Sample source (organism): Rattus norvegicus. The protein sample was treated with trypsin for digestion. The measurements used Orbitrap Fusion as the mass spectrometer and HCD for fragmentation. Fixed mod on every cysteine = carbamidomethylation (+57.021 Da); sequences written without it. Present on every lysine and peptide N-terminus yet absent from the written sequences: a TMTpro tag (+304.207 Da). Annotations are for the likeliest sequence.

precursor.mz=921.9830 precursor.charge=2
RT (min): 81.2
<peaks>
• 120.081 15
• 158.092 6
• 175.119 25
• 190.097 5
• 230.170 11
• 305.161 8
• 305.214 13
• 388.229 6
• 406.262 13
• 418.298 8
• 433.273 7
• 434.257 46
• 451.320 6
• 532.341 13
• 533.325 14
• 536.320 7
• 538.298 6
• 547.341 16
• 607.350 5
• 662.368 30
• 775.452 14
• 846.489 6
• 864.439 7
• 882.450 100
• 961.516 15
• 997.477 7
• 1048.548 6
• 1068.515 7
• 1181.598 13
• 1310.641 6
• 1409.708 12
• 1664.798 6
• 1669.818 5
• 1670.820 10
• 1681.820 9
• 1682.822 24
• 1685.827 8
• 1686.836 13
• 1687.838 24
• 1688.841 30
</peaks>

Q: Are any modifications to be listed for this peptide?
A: No, none.

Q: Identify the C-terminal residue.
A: Arginine, written R.

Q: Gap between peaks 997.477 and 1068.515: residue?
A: The gap comes to 71.038. The residue that fits is alanine (A), residue mass 71.037.

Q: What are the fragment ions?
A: F immonium = 120.081, y1-17 = 158.092, y1 = 175.119, y2-17 = 305.161, whole tag = 305.214, a1 = 406.262, b1 = 434.257, b2 = 533.325, y4 = 536.320, b3 = 662.368, b4 = 775.452, b5 = 846.489, y7-18 = 864.439, y7 = 882.450, b6 = 961.516, y8 = 997.477, b7 = 1048.548, y9 = 1068.515, y10 = 1181.598, y11 = 1310.641, y12 = 1409.708

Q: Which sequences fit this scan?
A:
1) EVELADSMQTLFR	99%